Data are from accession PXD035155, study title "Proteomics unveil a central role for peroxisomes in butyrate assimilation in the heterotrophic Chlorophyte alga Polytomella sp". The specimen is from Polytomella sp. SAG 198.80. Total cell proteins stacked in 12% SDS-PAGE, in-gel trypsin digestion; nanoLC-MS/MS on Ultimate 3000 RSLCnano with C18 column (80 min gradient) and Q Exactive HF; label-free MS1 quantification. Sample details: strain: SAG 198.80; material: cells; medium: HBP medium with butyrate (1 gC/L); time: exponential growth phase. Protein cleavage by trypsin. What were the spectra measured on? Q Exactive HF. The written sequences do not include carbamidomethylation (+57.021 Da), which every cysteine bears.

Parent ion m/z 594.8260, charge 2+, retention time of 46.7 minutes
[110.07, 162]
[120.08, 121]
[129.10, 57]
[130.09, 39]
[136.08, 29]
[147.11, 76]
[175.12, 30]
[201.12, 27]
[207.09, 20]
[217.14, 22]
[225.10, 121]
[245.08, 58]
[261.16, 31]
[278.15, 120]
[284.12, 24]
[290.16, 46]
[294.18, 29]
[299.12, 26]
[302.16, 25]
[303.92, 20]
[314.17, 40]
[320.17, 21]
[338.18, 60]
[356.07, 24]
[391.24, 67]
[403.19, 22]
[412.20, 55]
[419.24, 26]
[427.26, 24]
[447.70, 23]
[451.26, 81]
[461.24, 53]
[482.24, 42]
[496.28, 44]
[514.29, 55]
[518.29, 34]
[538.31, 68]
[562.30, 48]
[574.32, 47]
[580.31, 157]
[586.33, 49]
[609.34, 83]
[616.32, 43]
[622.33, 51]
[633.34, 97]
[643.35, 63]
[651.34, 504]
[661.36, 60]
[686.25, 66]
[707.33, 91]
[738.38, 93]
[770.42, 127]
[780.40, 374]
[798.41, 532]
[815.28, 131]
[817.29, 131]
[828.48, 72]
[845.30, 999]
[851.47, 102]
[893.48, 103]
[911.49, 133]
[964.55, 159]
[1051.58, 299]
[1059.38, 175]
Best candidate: HSLLEAFLMK, probability 0.99
Theoretical neutral mass: 1187.6373 Da | Precursor mass error: +0.2 ppm | Explained intensity: 60% | Bond coverage: 9 of 9 | Protein match: Glucokinase (PPAR00522_LOCUS4060, A0A7S0UVV6) | Location: 339-348 | Observed mass: 1187.637 Da | Residues the ladder does not order: none
Peak assignments: 147.11 is y1 +K; 278.15 is y2 +M; 391.24 is y3 +L; 538.31 is y4 +F; 609.34 is y5 +A; 738.38 is y6 +E; 851.47 is y7 +L; 964.55 is y8 +L; 1051.58 is y9 +S; 225.10 is b2 +HS; 338.18 is b3 +L; 451.26 is b4 +L; 580.31 is b5 +E; 651.34 is b6 +A; 798.41 is b7 +F; 911.49 is b8 +L; 129.10 is y1-H2O; 130.09 is y1-NH3; 207.09 is b2-H2O; 320.17 is b3-H2O; 562.30 is b5-H2O; 633.34 is b6-H2O; 780.40 is b7-H2O; 893.48 is b8-H2O; 770.42 is a7; 201.12 is int(SL); 261.16 is int(FL); 314.17 is int(LEA); 461.24 is int(LEAF); 110.07 is immonium H; 120.08 is immonium F